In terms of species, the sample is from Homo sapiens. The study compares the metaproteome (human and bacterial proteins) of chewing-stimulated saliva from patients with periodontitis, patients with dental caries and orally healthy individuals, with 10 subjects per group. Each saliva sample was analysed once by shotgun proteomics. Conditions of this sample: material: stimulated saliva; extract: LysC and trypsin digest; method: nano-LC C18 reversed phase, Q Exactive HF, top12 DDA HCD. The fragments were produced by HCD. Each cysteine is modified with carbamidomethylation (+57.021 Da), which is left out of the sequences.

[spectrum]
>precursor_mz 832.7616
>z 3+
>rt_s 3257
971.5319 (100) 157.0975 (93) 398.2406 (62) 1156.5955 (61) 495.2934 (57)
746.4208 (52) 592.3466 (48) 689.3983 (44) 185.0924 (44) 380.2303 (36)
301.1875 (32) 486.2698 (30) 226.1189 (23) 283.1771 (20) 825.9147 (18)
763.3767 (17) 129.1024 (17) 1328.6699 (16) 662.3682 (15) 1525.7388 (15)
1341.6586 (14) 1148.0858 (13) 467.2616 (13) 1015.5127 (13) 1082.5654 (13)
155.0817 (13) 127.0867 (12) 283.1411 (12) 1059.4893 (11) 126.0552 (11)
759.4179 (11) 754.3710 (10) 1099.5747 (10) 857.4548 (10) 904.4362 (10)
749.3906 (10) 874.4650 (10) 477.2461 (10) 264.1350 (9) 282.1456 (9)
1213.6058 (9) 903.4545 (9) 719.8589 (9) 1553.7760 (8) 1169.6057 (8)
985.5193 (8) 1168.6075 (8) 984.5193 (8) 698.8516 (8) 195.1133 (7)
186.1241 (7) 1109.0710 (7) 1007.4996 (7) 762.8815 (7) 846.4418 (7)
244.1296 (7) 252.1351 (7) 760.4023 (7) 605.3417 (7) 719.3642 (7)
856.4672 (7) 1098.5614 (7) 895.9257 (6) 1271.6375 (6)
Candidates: {"SPPGKPQGPPPQGGNQ(deam)PQGPPPPPGK": "about even", "SPPGKPQGPPPQGGN(deam)QPQGPPPPPGK": "less likely"}
The fragments leave the site open.
Precursor neutral mass: 2495.263 Da
Identified fragments for the first candidate: 301.19 [y(3)]; 398.24 [y(4)]; 495.29 [y(5)]; 592.35 [y(6)]; 689.40 [y(7)]; 746.42 [y(8)]; 971.53 [y(10)]; 486.27 [y(10) 2+]; 1271.64 [y(13)]; 1328.67 [y(14)]; 1553.78 [y(16)]; 825.91 [y(17) 2+]; 1015.51 [y(21) 2+]; 1156.60 [y(24) 2+]; 185.09 [b(2)]; 282.15 [b(3)]; 467.26 [b(5)]; 749.39 [b(8)]; 846.44 [b(9)]; 1168.61 [b(12)]; 698.85 [b(15) 2+]; 1525.74 [b(16)]; 763.38 [b(16) 2+]; 904.44 [b(19) 2+]; 129.10 [y(1)-H2O]; 186.12 [y(2)-H2O]; 283.18 [y(3)-H2O]; 380.23 [y(4)-H2O]; 857.45 [y(9)-NH3]; 1148.09 [y(24)-NH3 2+]; 264.14 [b(3)-H2O]; 754.37 [b(16)-H2O 2+]; 895.93 [b(19)-NH3 2+]; 157.10 [a(2)]; 127.09 [internal PG-CO]; 155.08 [internal PG]; 195.11 [internal PP]; 226.12 [internal PQ]; 252.14 [internal PPG]; 283.14 [internal PQG]; 477.25 [internal PQGPP]; 605.34 [internal PPGKPQ]; 1169.61 [b(12) isotope]